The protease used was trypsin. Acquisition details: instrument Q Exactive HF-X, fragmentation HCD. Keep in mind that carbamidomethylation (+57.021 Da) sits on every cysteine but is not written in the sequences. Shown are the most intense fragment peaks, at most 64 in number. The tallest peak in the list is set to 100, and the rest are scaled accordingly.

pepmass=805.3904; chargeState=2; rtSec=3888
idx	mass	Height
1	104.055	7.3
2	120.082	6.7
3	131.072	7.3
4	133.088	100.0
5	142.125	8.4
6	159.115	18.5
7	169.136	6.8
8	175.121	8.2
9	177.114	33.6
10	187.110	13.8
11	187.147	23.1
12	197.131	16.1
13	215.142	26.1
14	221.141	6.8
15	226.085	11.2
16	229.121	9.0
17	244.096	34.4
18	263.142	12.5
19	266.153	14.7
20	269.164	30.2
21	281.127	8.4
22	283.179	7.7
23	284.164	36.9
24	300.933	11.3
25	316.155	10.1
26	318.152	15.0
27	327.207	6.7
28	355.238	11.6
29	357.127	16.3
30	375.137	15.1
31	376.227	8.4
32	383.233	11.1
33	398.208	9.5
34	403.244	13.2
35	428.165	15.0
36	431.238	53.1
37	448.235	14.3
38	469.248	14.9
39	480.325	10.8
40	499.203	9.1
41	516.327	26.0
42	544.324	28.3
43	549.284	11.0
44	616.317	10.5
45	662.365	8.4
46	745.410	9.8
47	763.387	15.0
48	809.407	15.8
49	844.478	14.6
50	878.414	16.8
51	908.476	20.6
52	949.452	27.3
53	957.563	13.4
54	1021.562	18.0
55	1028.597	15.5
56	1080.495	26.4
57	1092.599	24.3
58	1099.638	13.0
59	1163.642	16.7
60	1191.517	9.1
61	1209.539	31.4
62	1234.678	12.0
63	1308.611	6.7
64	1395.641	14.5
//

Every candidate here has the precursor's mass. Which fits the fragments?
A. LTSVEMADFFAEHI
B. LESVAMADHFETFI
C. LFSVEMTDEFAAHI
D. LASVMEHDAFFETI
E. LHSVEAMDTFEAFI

A
Matches (b and y ions) = 12 for A, 0 for B, 1 for C, 0 for D and 0 for E.

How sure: very strong, 99%
Fragment ions: 104.055 -> M immonium | 120.082 -> F immonium | 187.147 -> a2 | 197.131 -> b2-H2O | 215.142 -> b2 | 269.164 -> y2 | 284.164 -> b3-H2O | 316.155 -> internal-SVE | 383.233 -> b4-H2O | 398.208 -> y3 | 469.248 -> y4 | 616.317 -> y5 | 763.387 -> y6 | 878.414 -> y7 | 949.452 -> y8 | 1080.495 -> y9 | 1209.539 -> y10 | 1308.611 -> y11 | 1395.641 -> y12